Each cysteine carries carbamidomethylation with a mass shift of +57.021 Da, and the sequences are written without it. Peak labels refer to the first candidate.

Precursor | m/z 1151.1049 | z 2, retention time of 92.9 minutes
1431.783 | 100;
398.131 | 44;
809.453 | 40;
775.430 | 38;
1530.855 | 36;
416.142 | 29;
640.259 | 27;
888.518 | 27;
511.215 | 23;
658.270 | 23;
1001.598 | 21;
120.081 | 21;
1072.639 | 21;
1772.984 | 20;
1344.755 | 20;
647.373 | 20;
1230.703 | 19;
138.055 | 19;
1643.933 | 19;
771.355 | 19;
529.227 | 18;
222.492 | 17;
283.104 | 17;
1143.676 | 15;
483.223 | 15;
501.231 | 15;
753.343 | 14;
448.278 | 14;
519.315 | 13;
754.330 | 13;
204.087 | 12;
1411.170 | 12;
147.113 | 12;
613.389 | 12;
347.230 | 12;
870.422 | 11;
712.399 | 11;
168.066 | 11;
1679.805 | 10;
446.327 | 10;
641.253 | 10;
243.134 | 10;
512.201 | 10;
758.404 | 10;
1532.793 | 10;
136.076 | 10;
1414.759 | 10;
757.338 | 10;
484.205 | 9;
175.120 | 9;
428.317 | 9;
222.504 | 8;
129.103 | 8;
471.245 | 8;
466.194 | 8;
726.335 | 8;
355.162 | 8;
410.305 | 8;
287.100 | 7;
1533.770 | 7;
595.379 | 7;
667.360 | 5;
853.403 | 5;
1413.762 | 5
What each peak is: y14 (1431.783) | b4-H2O (398.131) | y7 (775.430) | y15 (1530.855) | b4 (416.142) | b6-H2O (640.259) | y8 (888.518) | b5-H2O (511.215) | b6 (658.270) | y9 (1001.598) | y10 (1072.639) | y17 (1772.984) | y13 (1344.755) | y6 (647.373) | y12 (1230.703) | y16 (1643.933) | b7 (771.355) | b5 (529.227) | b3-H2O (283.104) | y11 (1143.676) | a5 (501.231) | b7-H2O (753.343) | y4 (448.278) | y5 (519.315) | b7-NH3 (754.330) | y1 (147.113) | y3 (347.230) | b8 (870.422) | internal IE (243.134) | b5-NH3 (512.201) | y7-NH3 (758.404) | y14-NH3 (1414.759) | y1-H2O (129.103) | internal DIEL (471.245) | internal GND (287.100) | b8-NH3 (853.403) | y14-H2O (1413.762)
Putative peptide: EGNDIELVSNSAALIQQATTVK
Assignment confidence: 0.99
Alternatives: none
Molecular formula: C97H165N27O37 | Precursor mass error: +4.0 ppm | Protein: Large ribosomal subunit protein uL6 (RPL9, P32969) | Protein positions: 147-168 | Neutral mass: 2300.195 Da | Residues whose order the peaks leave open: E1-D4, T20-V21

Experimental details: This one is from Homo sapiens. Experimental condition: material: kidney tissue; method: LC-MS/MS, Q Exactive HF. MS/MS fragmentation: HCD.